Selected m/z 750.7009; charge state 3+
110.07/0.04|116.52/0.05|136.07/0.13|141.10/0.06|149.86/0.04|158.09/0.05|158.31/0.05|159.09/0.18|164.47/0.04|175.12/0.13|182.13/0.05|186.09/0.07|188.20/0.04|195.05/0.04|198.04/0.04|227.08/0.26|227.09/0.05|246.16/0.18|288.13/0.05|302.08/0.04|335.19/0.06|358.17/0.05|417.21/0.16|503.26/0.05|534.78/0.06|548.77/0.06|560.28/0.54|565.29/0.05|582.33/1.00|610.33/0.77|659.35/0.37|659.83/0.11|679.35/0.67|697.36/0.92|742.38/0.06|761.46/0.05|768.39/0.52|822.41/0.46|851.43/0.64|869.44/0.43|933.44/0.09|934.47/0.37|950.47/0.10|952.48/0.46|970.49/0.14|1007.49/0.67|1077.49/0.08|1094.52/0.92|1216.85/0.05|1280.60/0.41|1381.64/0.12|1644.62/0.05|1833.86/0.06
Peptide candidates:
1) [+304.2071]-N[-17.0265]AHSATTWSGQYVGGAEAR, probability 70%
Precursor neutral mass: 2249.081 Da
Fragment ions: 110.07 imm. H, 136.07 imm. Y, 158.09 y1-NH3+, 159.09 imm. W, 175.12 y1+, 186.09 internal-GQ, 246.16 y2+, 288.13 internal-TW, 358.17 y3-NH3+, 503.26 y5+, 560.28 y6+, 582.33 a3+, 610.33 b3+, 659.35 y7+, 679.35 b4-H2O+, 697.36 b4+, 768.39 b5+, 822.41 y8+, 851.43 b6-H2O+, 869.44 b6+, 933.44 y9-NH3+, 950.47 y9+, 952.48 b7-H2O+, 970.49 b7+, 1007.49 y10+, 1077.49 y11-NH3+, 1094.52 y11+, 1280.60 y12+, 1381.64 y13+

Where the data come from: The specimen is from Rattus norvegicus. Conditions of this sample: material: primary neurons. Proteolysis was carried out with trypsin. Instrument: Orbitrap Exploris 480. Fragment peaks have been charge-reduced to 1+ wherever their charge could be determined.